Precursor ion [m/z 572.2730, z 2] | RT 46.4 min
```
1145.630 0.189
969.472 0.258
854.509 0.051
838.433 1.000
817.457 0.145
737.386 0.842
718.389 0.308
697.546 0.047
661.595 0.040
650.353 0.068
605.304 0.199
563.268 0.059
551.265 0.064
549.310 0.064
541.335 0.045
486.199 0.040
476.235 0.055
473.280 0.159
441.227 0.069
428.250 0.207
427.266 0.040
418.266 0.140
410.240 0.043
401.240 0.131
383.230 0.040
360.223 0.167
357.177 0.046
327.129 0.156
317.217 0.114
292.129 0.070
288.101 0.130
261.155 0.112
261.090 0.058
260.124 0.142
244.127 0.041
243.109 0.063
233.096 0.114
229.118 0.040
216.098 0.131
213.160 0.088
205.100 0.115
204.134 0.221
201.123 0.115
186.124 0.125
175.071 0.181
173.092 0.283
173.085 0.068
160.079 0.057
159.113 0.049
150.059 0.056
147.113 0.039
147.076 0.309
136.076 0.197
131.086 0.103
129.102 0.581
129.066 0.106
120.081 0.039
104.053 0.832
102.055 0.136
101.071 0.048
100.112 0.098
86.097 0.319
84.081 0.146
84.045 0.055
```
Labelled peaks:
- 147.11: y1 +K
- 204.13: y2 +G
- 317.22: y3 +I
- 418.27: y4 +T
- 549.31: y5 +M
- 650.35: y6 +T
- 737.39: y7 +S
- 838.43: y8 +T
- 969.47: y9 +M
- 175.07: b2 +SS
- 129.10: y1-18
- 186.12: y2-18
- 401.24: y4-17
- 476.24: y9-18^2
- 288.10: b3-18
- 147.08: a2
- 563.27: prec-18^2
- 205.10: int. MT-28
- 233.10: int. MT
- 84.08: imm(K-17)
- 86.10: imm(L/I)
- 104.05: imm(M)
Peptide call: SSMTSTMTIGK (prob. 0.99)
From protein: Flavin-containing monooxygenase 5 (FMO5, P49326)
Protein's organism: Homo sapiens
Residues the ladder does not order: none

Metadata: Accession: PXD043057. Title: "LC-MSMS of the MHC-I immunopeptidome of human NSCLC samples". Origin (species): Homo sapiens. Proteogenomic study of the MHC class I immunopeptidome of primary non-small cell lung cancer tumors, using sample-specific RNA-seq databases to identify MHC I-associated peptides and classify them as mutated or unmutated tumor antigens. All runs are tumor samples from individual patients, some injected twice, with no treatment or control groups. Note that the peptides were measured with no protease digestion. Data were collected on orbitrap.